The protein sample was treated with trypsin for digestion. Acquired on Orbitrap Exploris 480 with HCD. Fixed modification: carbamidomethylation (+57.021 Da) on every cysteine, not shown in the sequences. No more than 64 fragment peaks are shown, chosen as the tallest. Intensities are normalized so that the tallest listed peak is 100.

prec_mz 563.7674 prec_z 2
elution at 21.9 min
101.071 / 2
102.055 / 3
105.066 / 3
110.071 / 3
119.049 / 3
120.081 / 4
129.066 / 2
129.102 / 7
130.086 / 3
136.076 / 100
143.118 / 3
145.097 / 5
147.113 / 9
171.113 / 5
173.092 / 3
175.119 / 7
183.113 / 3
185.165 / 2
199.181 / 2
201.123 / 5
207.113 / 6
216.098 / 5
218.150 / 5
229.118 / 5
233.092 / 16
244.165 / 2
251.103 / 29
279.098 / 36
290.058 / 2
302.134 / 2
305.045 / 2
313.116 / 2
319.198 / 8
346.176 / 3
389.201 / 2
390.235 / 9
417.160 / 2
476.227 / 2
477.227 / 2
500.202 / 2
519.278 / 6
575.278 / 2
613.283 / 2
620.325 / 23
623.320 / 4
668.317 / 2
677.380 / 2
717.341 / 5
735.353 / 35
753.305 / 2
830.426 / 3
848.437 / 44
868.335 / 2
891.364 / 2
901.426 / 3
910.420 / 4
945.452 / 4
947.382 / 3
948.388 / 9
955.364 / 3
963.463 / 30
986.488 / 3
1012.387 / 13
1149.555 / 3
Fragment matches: {"E immonium": 102.055, "y1-H2O": 129.102, "y1-NH3": 130.086, "Y immonium": 136.076, "int AT-CO": 145.097, "y1": 147.113, "int AT": 173.092, "y2-NH3": 201.123, "y2": 218.150, "int DL": 229.118, "a2": 251.103, "b2": 279.098, "int TEA": 302.134, "y3": 319.198, "y4": 390.235, "int DTEA": 417.160, "y5": 519.278, "y6": 620.325, "y7-H2O": 717.341, "y7": 735.353, "y8-H2O": 830.426, "y8": 848.437, "y9-H2O": 945.452, "y9": 963.463}
Match: YDLDTEATAK (99%)
Modifications: none
Molecular formula: C48H75N11O20
Theoretical neutral mass: 1125.5190 Da
Share of listed intensity explained: 73%
Backbone bonds with an ion: 9 of 9
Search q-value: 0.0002
Residues whose order the peaks leave open: none